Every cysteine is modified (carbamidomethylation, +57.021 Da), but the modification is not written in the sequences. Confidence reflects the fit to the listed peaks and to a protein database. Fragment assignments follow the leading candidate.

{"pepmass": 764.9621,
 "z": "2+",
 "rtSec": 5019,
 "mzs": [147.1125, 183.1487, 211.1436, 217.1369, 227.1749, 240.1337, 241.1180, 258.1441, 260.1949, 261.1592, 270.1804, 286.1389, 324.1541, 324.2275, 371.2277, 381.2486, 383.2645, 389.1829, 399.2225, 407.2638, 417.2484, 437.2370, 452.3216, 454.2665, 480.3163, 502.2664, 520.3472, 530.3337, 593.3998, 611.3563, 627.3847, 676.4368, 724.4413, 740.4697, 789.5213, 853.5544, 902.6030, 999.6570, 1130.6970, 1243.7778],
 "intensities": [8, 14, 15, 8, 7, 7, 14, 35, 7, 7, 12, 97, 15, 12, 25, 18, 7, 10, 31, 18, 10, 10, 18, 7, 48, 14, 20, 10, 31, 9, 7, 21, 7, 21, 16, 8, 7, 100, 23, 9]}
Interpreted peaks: 147.1125 is y(1), 260.1949 is y(2), 407.2638 is y(3), 520.3472 is y(4), 676.4368 is y(6), 789.5213 is y(7), 902.6030 is y(8), 999.6570 is y(9), 1130.6970 is y(10), 1243.7778 is y(11), 286.1389 is b(3), 399.2225 is b(4), 258.1441 is a(3), 371.2277 is a(4), 183.1487 is PL-CO internal, 211.1436 is PL internal, 227.1749 is LL internal, 261.1592 is IF internal, 270.1804 is LGV internal, 324.2275 is PLL internal, 381.2486 is PLLG internal, 383.2645 is LLGV internal, 417.2484 is GVIF internal, 480.3163 is PLLGV internal, 593.3998 is PLLGVI internal
Match: N(deam)GLLMPLLGVIFLK 99%
Modified residues: deamidation on N1; Theoretical neutral mass: 1527.9099 Da; Share of listed intensity explained: 78%; From protein: Melanoma-associated antigen B1 (MAGEB1, P43366); Observed mass: 1527.910 Da; Order not shown by the fragments: N1-L3, G9-V10

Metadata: The analysed material came from Homo sapiens. Proteins were digested with trypsin. For these spectra the fragmentation method was HCD.